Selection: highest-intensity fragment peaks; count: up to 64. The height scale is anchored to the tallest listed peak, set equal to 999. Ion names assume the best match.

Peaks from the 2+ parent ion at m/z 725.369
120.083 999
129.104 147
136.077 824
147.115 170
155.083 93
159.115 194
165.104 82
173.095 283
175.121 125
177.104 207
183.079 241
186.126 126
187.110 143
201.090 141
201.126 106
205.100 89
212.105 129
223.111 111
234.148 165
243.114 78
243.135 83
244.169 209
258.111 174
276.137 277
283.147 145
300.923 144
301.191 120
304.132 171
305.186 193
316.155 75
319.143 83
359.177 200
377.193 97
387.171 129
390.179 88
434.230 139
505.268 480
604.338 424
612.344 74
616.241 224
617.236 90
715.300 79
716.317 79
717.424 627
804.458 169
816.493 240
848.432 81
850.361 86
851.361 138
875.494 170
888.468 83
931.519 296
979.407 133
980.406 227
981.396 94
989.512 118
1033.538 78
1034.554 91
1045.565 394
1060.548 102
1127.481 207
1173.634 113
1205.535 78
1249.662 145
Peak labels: y1 +K 147.12; y2 +S 234.15; y3 +A 305.19; y4 +E 434.23; y5 +A 505.27; y6 +V 604.34; y7 +L 717.42; y8 +V 816.49; y9 +D 931.52; y10 +N 1045.57; y12 +GF 1249.66; b2 +EA 201.09; b3 +G 258.11; y1-H2O 129.10; b2-H2O 183.08; b4-H2O 387.17; b6-H2O 616.24; a2 173.10; internal-GF-CO 177.10; internal-GF 205.10; internal-AGF 276.14; internal-GFN 319.14; internal-AGFN 390.18; imm. F 120.08
Likeliest peptide: EAGFNDVLVAEASK (90%)
Mods: none | Theoretical neutral mass: 1448.7147 Da | Share of listed intensity explained: 53% | Cleavages seen: 12 of 13 | Order not shown by the fragments: E1-A2

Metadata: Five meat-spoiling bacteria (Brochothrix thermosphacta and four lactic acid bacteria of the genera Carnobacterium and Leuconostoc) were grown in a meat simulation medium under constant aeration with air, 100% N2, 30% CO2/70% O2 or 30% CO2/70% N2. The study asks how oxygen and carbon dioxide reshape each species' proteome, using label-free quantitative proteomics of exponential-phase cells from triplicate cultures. Sample conditions: material: bacterial cells; medium: meat simulation medium; time: exponential growth phase. Digested with trypsin. For these measurements the instrument was Q Exactive HF-X and fragmentation was done by HCD.